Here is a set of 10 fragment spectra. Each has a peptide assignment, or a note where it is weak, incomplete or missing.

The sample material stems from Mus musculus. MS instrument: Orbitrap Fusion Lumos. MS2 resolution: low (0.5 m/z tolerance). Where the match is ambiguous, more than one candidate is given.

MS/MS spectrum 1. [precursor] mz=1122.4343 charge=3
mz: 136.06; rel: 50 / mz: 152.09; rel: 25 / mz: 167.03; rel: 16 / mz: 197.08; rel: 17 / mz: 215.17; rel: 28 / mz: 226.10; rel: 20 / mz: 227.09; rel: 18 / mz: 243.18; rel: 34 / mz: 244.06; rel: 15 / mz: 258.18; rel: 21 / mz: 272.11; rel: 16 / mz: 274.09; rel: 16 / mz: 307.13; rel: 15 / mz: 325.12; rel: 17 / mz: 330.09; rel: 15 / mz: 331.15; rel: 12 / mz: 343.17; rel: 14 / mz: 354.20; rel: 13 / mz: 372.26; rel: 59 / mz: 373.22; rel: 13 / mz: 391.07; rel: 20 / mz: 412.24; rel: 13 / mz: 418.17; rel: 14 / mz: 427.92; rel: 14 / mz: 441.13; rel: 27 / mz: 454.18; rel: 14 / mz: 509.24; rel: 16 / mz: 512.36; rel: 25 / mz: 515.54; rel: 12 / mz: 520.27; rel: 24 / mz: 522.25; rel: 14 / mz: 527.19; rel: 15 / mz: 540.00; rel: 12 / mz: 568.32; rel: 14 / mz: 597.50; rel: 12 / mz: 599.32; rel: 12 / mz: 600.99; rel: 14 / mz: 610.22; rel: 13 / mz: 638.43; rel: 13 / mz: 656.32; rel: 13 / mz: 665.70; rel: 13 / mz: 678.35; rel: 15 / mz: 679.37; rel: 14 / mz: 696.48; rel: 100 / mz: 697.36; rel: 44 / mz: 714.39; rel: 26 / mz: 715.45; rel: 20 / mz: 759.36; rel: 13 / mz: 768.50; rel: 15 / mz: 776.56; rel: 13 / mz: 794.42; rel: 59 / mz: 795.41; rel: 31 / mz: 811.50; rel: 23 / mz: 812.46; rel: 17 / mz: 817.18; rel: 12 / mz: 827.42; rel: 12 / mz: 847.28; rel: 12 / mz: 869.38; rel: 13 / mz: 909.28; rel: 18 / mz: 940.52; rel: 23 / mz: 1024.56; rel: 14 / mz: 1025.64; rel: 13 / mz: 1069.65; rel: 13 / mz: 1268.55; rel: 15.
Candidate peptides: no confident match

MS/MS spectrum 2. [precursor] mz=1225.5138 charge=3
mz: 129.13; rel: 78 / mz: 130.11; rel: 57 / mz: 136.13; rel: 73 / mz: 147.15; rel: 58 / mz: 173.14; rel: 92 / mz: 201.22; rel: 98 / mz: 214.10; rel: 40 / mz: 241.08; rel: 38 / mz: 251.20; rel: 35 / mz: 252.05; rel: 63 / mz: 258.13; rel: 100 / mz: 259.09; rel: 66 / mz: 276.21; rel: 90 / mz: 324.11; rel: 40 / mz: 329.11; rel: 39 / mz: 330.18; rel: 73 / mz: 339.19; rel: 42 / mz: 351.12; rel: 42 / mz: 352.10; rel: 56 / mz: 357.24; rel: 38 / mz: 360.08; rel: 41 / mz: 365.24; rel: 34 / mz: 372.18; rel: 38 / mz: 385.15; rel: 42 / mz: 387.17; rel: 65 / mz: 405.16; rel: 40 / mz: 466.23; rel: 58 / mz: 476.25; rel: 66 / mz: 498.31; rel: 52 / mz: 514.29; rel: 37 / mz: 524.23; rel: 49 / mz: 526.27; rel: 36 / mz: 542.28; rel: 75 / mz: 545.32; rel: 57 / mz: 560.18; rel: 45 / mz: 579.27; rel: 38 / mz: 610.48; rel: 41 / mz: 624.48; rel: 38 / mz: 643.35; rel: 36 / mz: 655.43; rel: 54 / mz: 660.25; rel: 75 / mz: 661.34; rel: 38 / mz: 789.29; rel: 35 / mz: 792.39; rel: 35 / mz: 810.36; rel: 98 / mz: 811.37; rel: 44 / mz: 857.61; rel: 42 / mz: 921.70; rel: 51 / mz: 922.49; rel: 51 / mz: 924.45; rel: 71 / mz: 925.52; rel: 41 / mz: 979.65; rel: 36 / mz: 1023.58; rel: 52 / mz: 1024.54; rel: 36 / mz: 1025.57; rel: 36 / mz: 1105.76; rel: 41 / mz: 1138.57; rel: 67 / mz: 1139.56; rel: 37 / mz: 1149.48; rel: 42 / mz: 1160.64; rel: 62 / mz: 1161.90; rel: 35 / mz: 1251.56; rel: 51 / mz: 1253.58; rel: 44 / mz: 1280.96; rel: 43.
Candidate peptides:
  SLEETLHNVDLSS(ph)DDELPRDEEALEDS(ph)AEEK | 60%
  SLEETLHNVDLS(ph)SDDELPRDEEALEDS(ph)AEEK | 35%
The doubt is over which residue is modified.
Ions assigned for the first candidate: y(1) +K = 147.15, y(2) +E = 276.21, y(3) +E = 405.16, y(4) +A = 476.25, y(5) +S(ph) = 643.35, b(2) +SL = 201.22, b(3) +E = 330.18, b(7) = 810.36, b(8) +N = 924.45, b(9) +V = 1023.58, b(10) +D = 1138.57, b(11) +L = 1251.56, y(1)-H2O = 129.13, y(5)-H3PO4 = 545.32, b(22)-H3PO4 2+ = 1253.58, a(2) = 173.14, b(7) M+1 = 811.37, b(8) M+1 = 925.52, b(9) M+1 = 1024.54, b(10) M+1 = 1139.56

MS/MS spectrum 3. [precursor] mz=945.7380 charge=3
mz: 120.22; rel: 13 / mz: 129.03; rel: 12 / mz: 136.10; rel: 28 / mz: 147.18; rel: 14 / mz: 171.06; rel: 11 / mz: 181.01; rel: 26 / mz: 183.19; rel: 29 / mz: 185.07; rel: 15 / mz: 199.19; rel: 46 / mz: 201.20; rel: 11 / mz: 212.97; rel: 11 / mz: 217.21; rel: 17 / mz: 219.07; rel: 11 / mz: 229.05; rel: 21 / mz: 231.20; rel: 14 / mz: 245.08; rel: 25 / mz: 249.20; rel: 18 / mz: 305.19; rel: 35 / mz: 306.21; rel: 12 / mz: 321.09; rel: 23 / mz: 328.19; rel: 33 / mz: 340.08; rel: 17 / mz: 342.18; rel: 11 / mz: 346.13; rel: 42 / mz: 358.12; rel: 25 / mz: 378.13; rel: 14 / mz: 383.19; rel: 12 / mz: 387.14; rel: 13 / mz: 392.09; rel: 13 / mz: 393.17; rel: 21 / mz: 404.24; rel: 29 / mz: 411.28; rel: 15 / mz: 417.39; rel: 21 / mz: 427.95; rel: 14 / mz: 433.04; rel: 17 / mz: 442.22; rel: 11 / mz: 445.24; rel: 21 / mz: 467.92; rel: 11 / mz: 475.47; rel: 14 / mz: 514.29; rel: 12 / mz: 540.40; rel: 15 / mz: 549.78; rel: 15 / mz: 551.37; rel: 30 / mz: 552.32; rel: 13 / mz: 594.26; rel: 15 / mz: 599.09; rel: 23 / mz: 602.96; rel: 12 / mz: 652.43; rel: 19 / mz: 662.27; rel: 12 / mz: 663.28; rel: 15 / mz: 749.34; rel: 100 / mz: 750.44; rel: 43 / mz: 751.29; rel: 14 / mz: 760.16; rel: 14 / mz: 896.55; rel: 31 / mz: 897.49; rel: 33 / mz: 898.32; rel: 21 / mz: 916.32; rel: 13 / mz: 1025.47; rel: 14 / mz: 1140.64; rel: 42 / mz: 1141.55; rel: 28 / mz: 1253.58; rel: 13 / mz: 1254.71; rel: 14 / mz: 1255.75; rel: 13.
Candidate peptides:
  ESETFSDS(ph)S(ph)PIEIIDEFPTFVSAK | 40%
  ESETFS(ph)DSS(ph)PIEIIDEFPTFVSAK | 40%
  ESETFS(ph)DS(ph)SPIEIIDEFPTFVSAK | 5%
  ESET(ph)FSDSS(ph)PIEIIDEFPTFVSAK | 5%
The doubt is over which residue is modified.
Ions assigned for the first candidate: y(1) +K = 147.18, y(3) +SA = 305.19, y(4) +V = 404.24, y(5) +F = 551.37, y(6) +T = 652.43, y(7) +P = 749.34, y(8) +F = 896.55, y(9) +E = 1025.47, y(10) +D = 1140.64, y(11) +I = 1253.58, b(2) +ES = 217.21, b(3) +E = 346.13, b(5) +TF = 594.26, y(2)-NH3 = 201.20, b(2)-H2O = 199.19, b(3)-H2O = 328.19, b(6)-H2O = 663.28, imm(F) = 120.22, y(5) M+1 = 552.32, y(7) M+1 = 750.44, y(10) M+1 = 1141.55

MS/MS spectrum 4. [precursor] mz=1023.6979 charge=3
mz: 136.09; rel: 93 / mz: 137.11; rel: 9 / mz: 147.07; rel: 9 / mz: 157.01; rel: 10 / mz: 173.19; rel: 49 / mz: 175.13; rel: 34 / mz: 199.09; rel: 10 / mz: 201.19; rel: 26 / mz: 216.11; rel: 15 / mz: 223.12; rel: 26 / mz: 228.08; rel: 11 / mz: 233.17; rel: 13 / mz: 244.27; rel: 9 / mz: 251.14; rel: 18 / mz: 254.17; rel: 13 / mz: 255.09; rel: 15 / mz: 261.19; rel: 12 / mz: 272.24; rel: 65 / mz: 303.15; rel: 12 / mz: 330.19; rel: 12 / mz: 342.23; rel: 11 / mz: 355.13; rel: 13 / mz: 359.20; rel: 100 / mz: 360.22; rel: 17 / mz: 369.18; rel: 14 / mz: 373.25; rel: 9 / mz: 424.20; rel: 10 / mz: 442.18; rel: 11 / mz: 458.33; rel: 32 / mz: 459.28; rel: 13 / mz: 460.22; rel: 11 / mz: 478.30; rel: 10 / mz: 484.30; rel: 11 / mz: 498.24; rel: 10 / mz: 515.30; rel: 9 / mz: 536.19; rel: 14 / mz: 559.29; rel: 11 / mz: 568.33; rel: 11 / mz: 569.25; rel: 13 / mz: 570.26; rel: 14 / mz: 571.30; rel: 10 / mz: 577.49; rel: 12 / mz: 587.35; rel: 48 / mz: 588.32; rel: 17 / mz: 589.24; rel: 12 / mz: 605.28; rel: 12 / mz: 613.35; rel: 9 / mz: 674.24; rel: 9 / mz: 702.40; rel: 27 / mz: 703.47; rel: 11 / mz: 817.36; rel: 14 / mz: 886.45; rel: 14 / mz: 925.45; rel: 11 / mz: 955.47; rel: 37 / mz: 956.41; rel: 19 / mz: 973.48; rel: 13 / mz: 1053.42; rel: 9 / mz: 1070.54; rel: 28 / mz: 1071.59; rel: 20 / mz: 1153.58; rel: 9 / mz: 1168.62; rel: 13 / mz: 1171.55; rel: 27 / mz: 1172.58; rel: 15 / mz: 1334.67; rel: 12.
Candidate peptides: no peptide assigned

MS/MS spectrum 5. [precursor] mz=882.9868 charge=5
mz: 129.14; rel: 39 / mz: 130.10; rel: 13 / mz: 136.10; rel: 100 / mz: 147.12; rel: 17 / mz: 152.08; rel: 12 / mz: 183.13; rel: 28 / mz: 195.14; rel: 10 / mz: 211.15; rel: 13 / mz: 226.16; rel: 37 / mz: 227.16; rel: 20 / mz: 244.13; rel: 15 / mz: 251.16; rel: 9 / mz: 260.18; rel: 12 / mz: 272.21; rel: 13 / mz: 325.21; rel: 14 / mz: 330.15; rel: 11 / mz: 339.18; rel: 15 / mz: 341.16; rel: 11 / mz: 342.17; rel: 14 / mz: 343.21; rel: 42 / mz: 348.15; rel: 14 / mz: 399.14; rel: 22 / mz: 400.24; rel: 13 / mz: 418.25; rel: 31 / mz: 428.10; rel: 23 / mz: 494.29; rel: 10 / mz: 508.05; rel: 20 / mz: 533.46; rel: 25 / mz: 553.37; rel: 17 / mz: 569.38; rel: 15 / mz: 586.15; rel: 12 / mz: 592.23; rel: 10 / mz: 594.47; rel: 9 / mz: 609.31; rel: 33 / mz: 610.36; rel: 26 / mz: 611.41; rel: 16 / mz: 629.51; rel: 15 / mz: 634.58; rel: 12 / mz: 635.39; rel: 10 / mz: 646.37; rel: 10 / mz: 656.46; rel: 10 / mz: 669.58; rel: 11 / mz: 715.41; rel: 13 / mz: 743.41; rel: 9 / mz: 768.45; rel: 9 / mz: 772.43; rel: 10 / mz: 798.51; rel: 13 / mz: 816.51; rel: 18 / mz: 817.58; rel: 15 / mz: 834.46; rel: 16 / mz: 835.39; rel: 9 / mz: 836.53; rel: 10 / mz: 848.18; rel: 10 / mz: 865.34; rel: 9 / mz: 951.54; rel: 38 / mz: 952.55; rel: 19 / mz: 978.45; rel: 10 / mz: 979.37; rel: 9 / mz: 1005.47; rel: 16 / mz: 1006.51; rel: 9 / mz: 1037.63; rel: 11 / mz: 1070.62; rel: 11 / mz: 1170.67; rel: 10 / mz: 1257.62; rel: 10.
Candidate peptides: not identified

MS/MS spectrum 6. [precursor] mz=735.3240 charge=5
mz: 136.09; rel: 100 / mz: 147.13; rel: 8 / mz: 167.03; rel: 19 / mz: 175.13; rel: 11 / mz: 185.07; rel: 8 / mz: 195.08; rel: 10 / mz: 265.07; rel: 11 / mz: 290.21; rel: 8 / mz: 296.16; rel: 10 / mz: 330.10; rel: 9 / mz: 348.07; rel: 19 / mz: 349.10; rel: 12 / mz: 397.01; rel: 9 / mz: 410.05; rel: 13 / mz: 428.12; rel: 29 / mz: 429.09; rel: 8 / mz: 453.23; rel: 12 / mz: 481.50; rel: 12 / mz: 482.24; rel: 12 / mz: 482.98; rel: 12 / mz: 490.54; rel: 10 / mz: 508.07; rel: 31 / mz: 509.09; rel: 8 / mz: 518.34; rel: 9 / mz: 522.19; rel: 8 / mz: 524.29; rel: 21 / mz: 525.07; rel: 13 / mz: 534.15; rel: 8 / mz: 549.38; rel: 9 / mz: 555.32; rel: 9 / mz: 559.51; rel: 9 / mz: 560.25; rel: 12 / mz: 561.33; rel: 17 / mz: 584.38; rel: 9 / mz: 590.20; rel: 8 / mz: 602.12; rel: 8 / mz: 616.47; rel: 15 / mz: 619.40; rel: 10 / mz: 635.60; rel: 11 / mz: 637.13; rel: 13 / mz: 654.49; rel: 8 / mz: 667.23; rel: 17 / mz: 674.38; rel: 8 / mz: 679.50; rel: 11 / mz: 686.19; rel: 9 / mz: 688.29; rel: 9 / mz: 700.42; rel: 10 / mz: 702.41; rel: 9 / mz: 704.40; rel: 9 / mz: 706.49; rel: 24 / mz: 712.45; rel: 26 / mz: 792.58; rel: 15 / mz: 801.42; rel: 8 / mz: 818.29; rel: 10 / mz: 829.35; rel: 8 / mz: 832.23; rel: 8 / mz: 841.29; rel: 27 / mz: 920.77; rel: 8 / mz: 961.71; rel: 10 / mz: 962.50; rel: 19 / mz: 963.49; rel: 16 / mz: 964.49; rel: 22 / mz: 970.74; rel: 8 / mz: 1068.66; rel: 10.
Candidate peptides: unassigned

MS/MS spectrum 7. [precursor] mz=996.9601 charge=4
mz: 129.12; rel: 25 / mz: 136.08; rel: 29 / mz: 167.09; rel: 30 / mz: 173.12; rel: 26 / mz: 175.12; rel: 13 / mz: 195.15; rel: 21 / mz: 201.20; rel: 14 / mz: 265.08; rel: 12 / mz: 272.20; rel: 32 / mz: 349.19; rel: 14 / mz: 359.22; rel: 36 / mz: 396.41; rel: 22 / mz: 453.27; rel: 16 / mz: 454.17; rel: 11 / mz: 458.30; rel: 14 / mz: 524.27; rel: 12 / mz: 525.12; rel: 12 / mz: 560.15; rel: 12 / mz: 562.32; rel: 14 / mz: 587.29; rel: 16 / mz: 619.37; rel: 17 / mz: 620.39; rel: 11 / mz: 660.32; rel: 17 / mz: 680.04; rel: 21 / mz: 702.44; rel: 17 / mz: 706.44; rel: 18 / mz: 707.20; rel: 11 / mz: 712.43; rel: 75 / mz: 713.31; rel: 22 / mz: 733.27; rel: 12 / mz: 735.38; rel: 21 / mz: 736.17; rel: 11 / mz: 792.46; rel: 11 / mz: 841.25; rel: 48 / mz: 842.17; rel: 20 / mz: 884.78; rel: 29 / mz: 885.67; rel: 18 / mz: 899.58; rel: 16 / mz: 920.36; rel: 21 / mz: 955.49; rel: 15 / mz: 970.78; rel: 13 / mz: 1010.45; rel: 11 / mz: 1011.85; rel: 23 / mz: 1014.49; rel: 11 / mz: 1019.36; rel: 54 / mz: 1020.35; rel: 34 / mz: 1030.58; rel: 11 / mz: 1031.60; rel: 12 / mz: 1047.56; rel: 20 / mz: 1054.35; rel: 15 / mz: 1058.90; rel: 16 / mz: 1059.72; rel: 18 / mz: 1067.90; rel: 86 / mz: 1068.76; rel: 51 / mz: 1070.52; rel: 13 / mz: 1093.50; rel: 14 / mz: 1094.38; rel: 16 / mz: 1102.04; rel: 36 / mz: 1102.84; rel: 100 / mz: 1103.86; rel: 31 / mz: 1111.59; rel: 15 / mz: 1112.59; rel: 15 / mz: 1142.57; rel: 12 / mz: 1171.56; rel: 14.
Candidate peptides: none found

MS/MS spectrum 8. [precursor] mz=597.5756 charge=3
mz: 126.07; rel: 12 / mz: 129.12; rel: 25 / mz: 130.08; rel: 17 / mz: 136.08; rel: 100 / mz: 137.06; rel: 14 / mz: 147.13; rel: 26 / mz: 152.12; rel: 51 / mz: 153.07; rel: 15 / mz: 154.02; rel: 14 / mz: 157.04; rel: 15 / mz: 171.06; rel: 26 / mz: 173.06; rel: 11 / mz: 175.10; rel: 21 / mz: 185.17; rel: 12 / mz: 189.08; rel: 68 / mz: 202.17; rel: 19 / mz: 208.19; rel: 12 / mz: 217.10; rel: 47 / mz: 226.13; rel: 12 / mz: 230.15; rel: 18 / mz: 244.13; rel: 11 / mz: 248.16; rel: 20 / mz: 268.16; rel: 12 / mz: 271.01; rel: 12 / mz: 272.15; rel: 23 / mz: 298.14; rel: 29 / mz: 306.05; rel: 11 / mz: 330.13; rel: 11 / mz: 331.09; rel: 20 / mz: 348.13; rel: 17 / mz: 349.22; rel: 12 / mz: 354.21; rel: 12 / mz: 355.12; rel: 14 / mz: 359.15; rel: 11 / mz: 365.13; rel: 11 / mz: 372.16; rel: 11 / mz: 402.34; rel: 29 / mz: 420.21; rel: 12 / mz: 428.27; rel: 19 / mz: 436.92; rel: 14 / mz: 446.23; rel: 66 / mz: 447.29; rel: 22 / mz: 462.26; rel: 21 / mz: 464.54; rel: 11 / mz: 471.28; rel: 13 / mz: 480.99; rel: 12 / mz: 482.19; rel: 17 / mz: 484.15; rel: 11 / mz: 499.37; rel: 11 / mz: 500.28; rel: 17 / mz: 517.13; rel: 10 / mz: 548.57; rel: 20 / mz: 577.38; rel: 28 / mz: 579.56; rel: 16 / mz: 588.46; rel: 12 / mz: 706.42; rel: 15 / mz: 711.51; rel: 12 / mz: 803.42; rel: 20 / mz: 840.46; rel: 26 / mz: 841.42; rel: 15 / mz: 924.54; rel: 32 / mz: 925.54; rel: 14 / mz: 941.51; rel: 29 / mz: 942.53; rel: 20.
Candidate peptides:
  SENSSTQSS(ph)PEMPTTK | 55%
  SENS(ph)STQSSPEMPTTK | 15%
  SENSSTQS(ph)SPEMPTTK | 10%
  SENSS(ph)TQSSPEMPTTK | 10%
The doubt is over which residue is modified.
Ions assigned for the first candidate: y(1) +K = 147.13, y(2) +T = 248.16, y(3) +T = 349.22, y(4) +P = 446.23, y(5) +M = 577.38, y(6) +E = 706.42, y(7) +P = 803.42, b(2) +SE = 217.10, b(3) +N = 331.09, y(1)-H2O = 129.12, y(2)-H2O = 230.15, y(4)-H2O = 428.27, y(8)-H3PO4 2+ = 436.92, a(2) = 189.08, y(7) 2+ or b(8)-H2O 2+ = 402.34, y(4) M+1 = 447.29

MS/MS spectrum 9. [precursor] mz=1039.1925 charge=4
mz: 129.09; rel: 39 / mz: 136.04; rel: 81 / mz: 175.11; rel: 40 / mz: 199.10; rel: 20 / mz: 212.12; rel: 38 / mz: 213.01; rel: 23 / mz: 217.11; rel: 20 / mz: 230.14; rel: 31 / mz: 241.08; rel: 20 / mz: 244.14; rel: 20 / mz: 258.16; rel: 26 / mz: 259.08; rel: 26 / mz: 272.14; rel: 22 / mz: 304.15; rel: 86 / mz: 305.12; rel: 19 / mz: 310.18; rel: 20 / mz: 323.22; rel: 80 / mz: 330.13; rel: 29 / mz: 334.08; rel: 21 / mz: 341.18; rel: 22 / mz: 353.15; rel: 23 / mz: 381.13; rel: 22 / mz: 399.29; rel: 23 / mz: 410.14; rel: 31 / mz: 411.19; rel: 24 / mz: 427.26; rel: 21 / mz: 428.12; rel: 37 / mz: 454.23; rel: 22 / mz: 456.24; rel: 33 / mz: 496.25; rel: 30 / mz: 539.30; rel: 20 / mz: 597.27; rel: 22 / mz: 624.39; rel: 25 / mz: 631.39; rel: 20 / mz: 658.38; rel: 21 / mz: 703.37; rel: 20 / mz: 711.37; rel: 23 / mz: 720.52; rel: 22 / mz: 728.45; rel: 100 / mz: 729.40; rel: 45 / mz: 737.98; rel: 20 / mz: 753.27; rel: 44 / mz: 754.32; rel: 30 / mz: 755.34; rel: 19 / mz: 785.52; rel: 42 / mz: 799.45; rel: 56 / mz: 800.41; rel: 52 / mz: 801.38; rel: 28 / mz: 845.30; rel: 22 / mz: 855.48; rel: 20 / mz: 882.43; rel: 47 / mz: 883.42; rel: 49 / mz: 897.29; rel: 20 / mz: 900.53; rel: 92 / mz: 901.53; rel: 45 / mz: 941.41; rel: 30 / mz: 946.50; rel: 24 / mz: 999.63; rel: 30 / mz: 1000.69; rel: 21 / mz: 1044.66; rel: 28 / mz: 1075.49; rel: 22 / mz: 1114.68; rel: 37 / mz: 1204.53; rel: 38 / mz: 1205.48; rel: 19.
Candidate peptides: unassigned

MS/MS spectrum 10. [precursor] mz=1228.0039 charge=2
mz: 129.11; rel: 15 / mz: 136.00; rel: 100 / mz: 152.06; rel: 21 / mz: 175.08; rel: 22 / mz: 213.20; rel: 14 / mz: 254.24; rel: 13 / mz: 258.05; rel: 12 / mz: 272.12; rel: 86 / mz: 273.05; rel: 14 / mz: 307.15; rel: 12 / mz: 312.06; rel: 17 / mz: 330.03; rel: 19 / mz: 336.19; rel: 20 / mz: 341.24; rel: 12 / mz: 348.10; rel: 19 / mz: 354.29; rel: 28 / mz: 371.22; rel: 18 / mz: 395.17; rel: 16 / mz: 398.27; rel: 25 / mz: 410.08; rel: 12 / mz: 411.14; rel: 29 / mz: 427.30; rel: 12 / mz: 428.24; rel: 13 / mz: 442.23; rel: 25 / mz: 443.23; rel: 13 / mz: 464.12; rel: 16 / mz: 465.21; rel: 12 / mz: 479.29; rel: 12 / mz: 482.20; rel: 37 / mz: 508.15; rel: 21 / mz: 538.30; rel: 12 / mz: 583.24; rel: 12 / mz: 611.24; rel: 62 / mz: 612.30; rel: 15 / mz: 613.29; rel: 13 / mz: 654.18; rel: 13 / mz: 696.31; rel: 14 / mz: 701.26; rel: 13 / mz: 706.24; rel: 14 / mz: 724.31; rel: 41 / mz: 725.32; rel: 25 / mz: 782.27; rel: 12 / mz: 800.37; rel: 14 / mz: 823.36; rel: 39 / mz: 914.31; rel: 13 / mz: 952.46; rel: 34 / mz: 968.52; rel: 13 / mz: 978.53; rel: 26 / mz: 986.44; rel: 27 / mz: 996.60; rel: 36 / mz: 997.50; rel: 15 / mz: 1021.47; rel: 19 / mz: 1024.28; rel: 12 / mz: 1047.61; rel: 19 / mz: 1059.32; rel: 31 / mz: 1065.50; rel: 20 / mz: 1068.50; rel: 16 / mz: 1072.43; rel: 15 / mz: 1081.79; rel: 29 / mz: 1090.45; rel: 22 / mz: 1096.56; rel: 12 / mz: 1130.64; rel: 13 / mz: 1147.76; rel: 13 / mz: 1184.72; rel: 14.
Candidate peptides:
  TDHGAEIVY(ph)KS(ph)PVVSGDTS(ph)PR | 85%
  TDHGAEIVYKS(ph)PVVS(ph)GDTS(ph)PR | 10%
The doubt is over which residue is modified.
PTMs: phosphorylation on Y9, phosphorylation on S11 and phosphorylation on S19 | Elemental formula: C95H154N27O43P3
Ions assigned for the first candidate: y(1) +R = 175.08, y(2) +P = 272.12, b(4) = 411.14, b(5) +A = 482.20, b(6) +E = 611.24, b(7) +I = 724.31, b(8) +V = 823.36, y(2)-H2O = 254.24, y(3)-H3PO4 = 341.24, y(4)-H3PO4 = 442.23, y(7)-H3PO4 = 701.26, y(7)-NH3 = 782.27, y(8)-H3PO4 = 800.37, y(10)-H3PO4 = 996.60, b(3)-H2O = 336.19, b(5)-H2O = 464.12, b(7)-H2O = 706.24, a(6) = 583.24, a(7) = 696.31, b(6) M+1 = 612.30, b(7) M+1 = 725.32